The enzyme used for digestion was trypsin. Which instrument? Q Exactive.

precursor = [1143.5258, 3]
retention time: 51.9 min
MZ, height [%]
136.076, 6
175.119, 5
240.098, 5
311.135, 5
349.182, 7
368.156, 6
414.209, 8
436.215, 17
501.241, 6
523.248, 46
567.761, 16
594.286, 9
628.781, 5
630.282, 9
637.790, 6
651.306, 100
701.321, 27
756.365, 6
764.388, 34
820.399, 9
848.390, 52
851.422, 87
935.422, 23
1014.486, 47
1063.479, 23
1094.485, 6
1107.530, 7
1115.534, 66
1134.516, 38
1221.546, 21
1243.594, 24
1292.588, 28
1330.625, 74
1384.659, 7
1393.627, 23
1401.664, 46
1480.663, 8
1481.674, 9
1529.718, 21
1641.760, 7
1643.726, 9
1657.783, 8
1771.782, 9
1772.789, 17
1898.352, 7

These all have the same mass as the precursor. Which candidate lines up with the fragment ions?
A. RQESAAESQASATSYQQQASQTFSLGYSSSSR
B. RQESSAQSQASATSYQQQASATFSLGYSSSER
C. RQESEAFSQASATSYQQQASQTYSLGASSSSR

C (RQESEAFSQASATSYQQQASQTYSLGASSSSR).

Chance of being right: 0.99
Assignments: 136.08 is Y immonium | 175.12 is y1 | 349.18 is y3 | 414.21 is b3 | 436.22 is y4 | 501.24 is b4 | 523.25 is y5 | 567.76 is b10++ | 594.29 is y6 | 630.28 is b5 | 637.79 is b12-H2O++ | 651.31 is y7 | 701.32 is b6 | 756.37 is y15-H2O++ | 764.39 is y8 | 820.40 is a7 | 848.39 is b7 | 851.42 is y9 | 935.42 is b8 | 1014.49 is y10 | 1063.48 is b9 | 1115.53 is y11 | 1134.52 is b10 | 1221.55 is b11 | 1243.59 is y12 | 1292.59 is b12 | 1330.63 is y13 | 1393.63 is b13 | 1401.66 is y14 | 1480.66 is b14 | 1481.67 is b14 isotope | 1529.72 is y15 | 1643.73 is b15 | 1657.78 is y16 | 1771.78 is b16 | 1772.79 is b16 isotope